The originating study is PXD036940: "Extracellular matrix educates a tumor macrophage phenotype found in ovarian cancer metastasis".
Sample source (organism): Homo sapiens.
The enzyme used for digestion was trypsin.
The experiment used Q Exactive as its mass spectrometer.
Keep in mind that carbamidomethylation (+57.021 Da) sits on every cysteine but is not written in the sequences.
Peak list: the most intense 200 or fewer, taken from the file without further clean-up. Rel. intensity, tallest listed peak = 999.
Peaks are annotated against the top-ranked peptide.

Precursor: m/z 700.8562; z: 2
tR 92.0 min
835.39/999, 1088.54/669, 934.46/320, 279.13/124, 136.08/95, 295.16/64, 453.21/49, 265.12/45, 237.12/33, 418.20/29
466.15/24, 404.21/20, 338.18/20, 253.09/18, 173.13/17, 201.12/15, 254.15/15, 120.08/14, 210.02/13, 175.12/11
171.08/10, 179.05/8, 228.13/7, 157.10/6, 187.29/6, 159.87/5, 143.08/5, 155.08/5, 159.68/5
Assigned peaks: 835.39: b8, 1088.54: b11-H2O, 934.46: b9, 136.08: imm Y, 295.16: y2, 453.21: b4, 265.12: internal TY, 237.12: internal TY-CO, 418.20: b8++, 338.18: b3, 253.09: internal HD, 173.13: a2, 201.12: b2
Best match: SLHDPDGLVATYI
Probability: 0.99
PTMs: none
Formula: C63H97N15O21
Bond coverage: 6 of 12
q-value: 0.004
From protein: Adipocyte plasma membrane-associated protein (APMAP, Q9HDC9)
Species: Homo sapiens
Measured neutral mass: 1399.698 Da